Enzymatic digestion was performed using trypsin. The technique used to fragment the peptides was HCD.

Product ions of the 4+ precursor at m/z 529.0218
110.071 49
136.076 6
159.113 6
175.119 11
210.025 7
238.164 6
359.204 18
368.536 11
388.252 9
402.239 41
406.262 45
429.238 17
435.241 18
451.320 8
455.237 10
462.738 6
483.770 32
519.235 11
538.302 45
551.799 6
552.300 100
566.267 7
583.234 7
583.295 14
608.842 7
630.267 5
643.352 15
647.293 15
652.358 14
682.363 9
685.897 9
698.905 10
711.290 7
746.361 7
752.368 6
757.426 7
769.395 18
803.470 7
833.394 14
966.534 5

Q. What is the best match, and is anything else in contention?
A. [+304.2071]-NRLDYHISVQNM[+15.9949]M[+15.9949]R
Certainty: 99%

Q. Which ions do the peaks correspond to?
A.
- b6^2+, 552.300
- immonium H, 110.071
- b4^2+, 402.239
- b5^2+, 483.770
- b8^3+, 435.241
- y10-NH3^2+, 647.293
- b8-H2O^2+, 643.352
- y7-CH4SO, 833.394
- b8^2+, 652.358
- y1, 175.119
- y4-CH4SO, 519.235
- b6^3+, 368.536
- y6-CH4SO, 746.361
- b4, 803.470
- b7^2+, 608.842
- y5, 711.290
- y4, 583.234
- immonium Y, 136.076
- b5, 966.534

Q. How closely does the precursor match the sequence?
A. Referenced to the computed m/z of 529.0205, the error is +2.4 ppm.